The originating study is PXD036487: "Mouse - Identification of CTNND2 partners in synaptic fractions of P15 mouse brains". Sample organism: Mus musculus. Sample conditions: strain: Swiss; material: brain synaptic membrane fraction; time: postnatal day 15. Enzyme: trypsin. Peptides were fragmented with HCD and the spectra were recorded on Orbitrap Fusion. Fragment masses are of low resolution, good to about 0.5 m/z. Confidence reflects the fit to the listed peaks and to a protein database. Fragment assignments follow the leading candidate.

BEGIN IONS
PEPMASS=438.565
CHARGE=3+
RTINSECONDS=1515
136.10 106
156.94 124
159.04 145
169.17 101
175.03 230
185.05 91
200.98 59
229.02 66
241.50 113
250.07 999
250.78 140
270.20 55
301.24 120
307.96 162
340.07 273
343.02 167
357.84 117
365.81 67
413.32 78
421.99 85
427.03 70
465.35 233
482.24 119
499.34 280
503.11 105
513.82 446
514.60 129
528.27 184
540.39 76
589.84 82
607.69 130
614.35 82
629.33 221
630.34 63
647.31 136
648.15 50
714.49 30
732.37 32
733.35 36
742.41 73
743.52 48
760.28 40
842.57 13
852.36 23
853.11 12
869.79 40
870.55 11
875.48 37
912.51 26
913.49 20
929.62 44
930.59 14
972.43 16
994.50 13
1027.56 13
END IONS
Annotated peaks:
- 159.04: a2
- 169.17: b2-H2O
- 175.03: y1
- 250.07: y4^2
- 270.20: b3-H2O
- 307.96: y5^2
- 343.02: y9^3
- 421.99: y7^2
- 465.35: y8^2
- 482.24: y4-NH3
- 499.34: y4
- 513.82: y9^2
- 607.69: y11^2
- 614.35: y5
- 842.57: y7
- 912.51: b9
- 913.49: b9 iso1
- 929.62: y8
- 930.59: y8 iso1
Suggested sequence: VSTPSLDDPARR
Probability: 0.99
Other possibilities: n/a
PTMs: none | Chemical formula: C54H92N18O20 | Theoretical neutral mass: 1312.6735 Da | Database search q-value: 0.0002 | Protein match: Phospholipid phosphatase-related protein type 3 (Plppr3, Q7TPB0) | Residues: 378-389